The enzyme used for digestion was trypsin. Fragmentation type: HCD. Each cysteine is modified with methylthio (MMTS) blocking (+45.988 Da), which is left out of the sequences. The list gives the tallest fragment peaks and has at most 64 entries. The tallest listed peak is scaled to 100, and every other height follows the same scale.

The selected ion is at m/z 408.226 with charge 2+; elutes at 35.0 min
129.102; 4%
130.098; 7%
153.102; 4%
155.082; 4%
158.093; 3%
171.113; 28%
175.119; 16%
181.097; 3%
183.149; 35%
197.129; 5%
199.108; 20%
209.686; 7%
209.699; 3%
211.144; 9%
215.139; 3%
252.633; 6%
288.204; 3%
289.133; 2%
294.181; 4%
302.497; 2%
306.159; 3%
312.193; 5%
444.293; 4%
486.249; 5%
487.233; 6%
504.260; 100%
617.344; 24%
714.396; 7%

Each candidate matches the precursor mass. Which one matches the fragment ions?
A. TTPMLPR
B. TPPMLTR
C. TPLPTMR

Result: C, TPLPTMR. The matched b and y ions number 2 for A, 4 for B and 8 for C.

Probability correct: 99%
Peak labels:
y1	175.119
y2	306.159
y4	504.260
y4²⁺	252.633
y5	617.344
y6	714.396
b2	199.108
b3	312.193
y1-NH3	158.093
y2-NH3	289.133
y4-H2O	486.249
y4-NH3	487.233
b2-H2O	181.097
b3-H2O	294.181
a2	171.113
internal-PL-CO	183.149
internal-PL	211.144